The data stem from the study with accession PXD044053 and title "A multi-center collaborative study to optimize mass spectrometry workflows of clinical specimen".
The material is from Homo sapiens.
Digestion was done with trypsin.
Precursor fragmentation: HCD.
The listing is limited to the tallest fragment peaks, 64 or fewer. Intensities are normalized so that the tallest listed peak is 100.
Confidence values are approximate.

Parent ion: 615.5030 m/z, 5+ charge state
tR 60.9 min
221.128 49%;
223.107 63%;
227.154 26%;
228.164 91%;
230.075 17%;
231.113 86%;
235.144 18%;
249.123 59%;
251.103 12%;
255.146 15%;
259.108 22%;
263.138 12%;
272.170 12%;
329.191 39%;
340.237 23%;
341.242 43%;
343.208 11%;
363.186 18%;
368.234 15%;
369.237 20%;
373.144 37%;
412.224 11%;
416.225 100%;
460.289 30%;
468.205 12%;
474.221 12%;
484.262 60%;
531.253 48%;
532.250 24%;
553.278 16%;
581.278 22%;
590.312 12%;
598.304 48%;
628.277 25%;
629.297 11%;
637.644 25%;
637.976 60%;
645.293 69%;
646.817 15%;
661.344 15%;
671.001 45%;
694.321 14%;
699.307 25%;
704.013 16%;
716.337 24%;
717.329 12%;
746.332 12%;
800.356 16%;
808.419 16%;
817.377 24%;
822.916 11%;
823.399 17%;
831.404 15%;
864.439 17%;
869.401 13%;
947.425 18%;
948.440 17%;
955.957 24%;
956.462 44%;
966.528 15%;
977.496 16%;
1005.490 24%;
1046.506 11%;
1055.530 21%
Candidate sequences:
1. SYWK[+58.0055]ALGISPFHEHAEVVFTANDSGPR: favoured
Peaks accounted for:
| m/z | ion |
|---|---|
| 416.23 | y4 |
| 231.11 | int(FT-H2O) |
| 645.29 | y6 |
| 223.11 | a2 |
| 637.98 | b16+++ |
| 249.12 | int(FT) |
| 221.13 | int(FT-CO) |
| 531.25 | y5 |
| 671.00 | b17+++ |
| 956.46 | b16++ |
| 329.19 | y3 |
| 628.28 | y6-NH3 |
| 699.31 | y7-NH3 |
| 817.38 | y8 |
| 716.34 | y7 |
| 1005.49 | y18++ |
| 1055.53 | b18++ |
| 947.43 | y9-NH3 |
| 948.44 | y17-NH3++ |
| 864.44 | b7 |
| 704.01 | b18+++ |
| 800.36 | y8-NH3 |
| 977.50 | b8 |
| 255.15 | y2-NH3 |
| 694.32 | b5 |
| 474.22 | y9-NH3++ |
| 272.17 | y2 |
| 251.10 | b2 |
| 1046.51 | y10-NH3 |